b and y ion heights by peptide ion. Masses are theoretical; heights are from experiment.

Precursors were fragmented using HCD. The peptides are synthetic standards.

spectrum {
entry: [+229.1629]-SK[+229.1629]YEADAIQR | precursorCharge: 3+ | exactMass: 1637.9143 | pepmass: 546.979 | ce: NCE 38
175.119:0.48 "y1"
303.178:0.04 "y2"
317.202:0.04 "b1"
337.734:0.08 "b2^2"
416.262:0.02 "y3"
419.265:0.05 "b3^2"
483.787:0.20 "b4^2"
487.299:0.48 "y4"
519.305:0.06 "b5^2"
576.819:1.00 "b6^2"
602.326:0.03 "y5"
612.337:0.51 "b7^2"
661.867:0.03 "y9^2"
668.879:0.13 "b8^2"
673.363:0.07 "y6"
732.909:0.09 "b9^2"
802.405:0.02 "y7"
965.469:0.03 "y8"
}

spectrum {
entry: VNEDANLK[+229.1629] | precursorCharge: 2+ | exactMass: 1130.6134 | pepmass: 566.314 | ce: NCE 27
214.119:0.39 "b2"
343.161:0.16 "b3"
376.276:1.00 "y1"
458.188:0.12 "b4"
459.758:0.11 "y6^2"
489.360:0.49 "y2"
516.780:0.19 "y7^2"
529.225:0.11 "b5"
603.403:0.62 "y3"
643.268:0.06 "b6"
674.440:0.36 "y4"
756.352:0.07 "b7"
789.467:0.41 "y5"
918.509:0.31 "y6"
}

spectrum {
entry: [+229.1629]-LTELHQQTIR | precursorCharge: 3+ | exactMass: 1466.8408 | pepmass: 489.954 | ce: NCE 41
175.119:0.29 "y1"
288.203:0.06 "y2"
343.254:0.20 "b1"
389.251:0.11 "y3"
391.717:0.09 "y6^2"
412.247:0.05 "b5^2"
444.302:0.28 "b2"
476.277:0.04 "b6^2"
517.309:0.21 "y4"
573.345:1.00 "b3"
645.368:0.42 "y5"
647.372:0.02 "b9^2"
686.429:0.38 "b4"
782.427:0.12 "y6"
823.488:0.03 "b5"
895.511:0.02 "y7"
1024.553:0.01 "y8"
1125.601:0.01 "y9"
}

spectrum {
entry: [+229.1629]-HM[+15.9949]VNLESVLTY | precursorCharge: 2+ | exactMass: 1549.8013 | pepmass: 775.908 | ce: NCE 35
182.081:0.28 "y1"
283.129:0.38 "y2"
367.229:0.21 "b1"
420.734:1.00 "b5^2"
485.255:0.79 "b6^2"
514.265:0.19 "b2"
528.771:0.60 "b7^2"
613.333:0.30 "b3"
727.376:0.47 "b4"
840.460:0.19 "b5"
969.503:0.19 "b6"
1056.535:0.21 "b7"
1155.603:0.13 "b8"
1268.687:0.04 "b9"
}

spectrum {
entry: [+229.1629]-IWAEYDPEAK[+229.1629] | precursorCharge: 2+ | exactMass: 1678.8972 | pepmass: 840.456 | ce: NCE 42
343.254:1.00 "b1"
376.276:0.37 "y1"
447.313:0.44 "y2"
529.334:0.33 "b2"
576.355:0.07 "y3"
600.371:0.20 "b3"
673.408:0.83 "y4"
729.413:0.21 "b4"
788.435:0.04 "y5"
892.477:0.04 "b5"
951.498:0.02 "y6"
1007.504:0.16 "b6"
1080.541:0.01 "y7"
1337.657:0.01 "y9"
}

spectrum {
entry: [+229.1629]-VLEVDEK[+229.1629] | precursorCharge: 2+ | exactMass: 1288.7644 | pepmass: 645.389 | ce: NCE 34
329.239:0.82 "b1"
376.276:0.48 "y1"
442.323:0.36 "b2"
505.318:1.00 "y2"
571.365:0.53 "b3"
620.345:0.34 "y3"
670.434:0.22 "b4"
719.414:0.42 "y4"
785.461:0.77 "b5"
848.456:0.39 "y5"
914.503:0.23 "b6"
961.540:0.69 "y6"
}

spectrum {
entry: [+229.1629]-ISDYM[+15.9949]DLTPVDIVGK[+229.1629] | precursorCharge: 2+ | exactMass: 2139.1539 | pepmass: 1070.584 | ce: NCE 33
343.254:0.53 "b1"
376.276:0.31 "y1"
430.286:0.15 "b2"
433.297:0.80 "y2"
532.366:0.37 "y3"
545.313:1.00 "b3"
645.450:0.65 "y4"
708.377:0.21 "b4"
760.477:0.21 "y5"
855.412:0.06 "b5"
859.545:0.02 "y6"
956.598:0.90 "y7"
970.439:0.29 "b6"
1057.646:0.24 "y8"
1083.523:0.13 "b7"
1170.729:0.28 "y9"
1184.571:0.24 "b8"
1285.756:0.08 "y10"
1380.692:0.03 "b10"
1495.719:0.07 "b11"
1595.855:0.04 "y12"
1608.803:0.02 "b12"
1707.871:0.02 "b13"
1797.914:0.02 "y14"
}

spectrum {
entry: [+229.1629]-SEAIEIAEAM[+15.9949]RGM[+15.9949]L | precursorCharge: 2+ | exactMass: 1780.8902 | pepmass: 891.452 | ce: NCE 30
279.137:0.04 "y2"
317.202:0.34 "b1"
336.159:0.04 "y3"
446.245:0.67 "b2"
492.260:0.09 "y4"
517.282:0.67 "b3"
630.366:0.66 "b4"
710.332:0.22 "y6"
723.877:0.26 "b11^2"
752.387:0.08 "b12^2"
759.409:1.00 "b5"
825.905:0.16 "b13^2"
839.375:0.09 "y7"
872.493:0.67 "b6"
910.412:0.15 "y8"
943.530:0.45 "b7"
1023.496:0.12 "y9"
1072.572:0.60 "b8"
1143.609:0.19 "b9"
1152.539:0.13 "y10"
1265.623:0.06 "y11"
1336.660:0.09 "y12"
}

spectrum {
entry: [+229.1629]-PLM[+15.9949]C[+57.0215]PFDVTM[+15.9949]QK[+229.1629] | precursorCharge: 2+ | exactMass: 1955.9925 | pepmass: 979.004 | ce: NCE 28
376.276:0.67 "y1"
440.307:1.00 "b2"
504.334:0.33 "y2"
587.342:0.67 "b3"
747.373:0.67 "b4"
851.486:1.00 "y5"
1106.521:0.67 "b7"
1210.634:0.33 "y8"
}

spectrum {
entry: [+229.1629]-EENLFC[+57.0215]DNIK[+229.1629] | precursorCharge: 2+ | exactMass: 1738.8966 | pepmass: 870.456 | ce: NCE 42
359.213:0.65 "b1"
376.276:0.72 "y1"
488.255:0.60 "b2"
489.360:0.19 "y2"
602.298:1.00 "b3"
603.403:0.34 "y3"
715.382:0.44 "b4"
718.430:0.08 "y4"
862.451:0.21 "b5"
878.460:0.07 "y5"
1022.481:0.04 "b6"
1025.529:0.06 "y6"
1137.508:0.14 "b7"
1251.551:0.07 "b8"
1364.635:0.02 "b9"
}

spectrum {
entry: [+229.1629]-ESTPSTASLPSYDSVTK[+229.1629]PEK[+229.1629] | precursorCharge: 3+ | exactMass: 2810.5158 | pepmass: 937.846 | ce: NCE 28
376.276:0.17 "y1"
530.842:0.17 "y5^2"
547.292:0.33 "b3"
602.371:0.67 "y3"
623.892:1.00 "y7^2"
854.980:0.83 "y11^2"
990.494:0.33 "b8"
1060.677:0.17 "y5"
1103.578:0.50 "b9"
1105.583:0.50 "b17^2"
1133.123:0.50 "y17^2"
1218.631:0.17 "b19^2"
}

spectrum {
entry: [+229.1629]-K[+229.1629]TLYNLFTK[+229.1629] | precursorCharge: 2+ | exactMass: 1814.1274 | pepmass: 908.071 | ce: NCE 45
376.276:0.63 "y1"
477.323:0.47 "y2"
482.815:0.16 "b4^2"
539.837:0.37 "b5^2"
587.428:1.00 "b1"
596.379:0.05 "b6^2"
624.392:0.33 "y3"
688.476:0.58 "b2"
737.476:0.13 "y4"
801.560:0.45 "b3"
851.519:0.13 "y5"
964.623:0.34 "b4"
1014.582:0.11 "y6"
1078.666:0.86 "b5"
1127.666:0.05 "y7"
1191.750:0.13 "b6"
1338.819:0.04 "b7"
}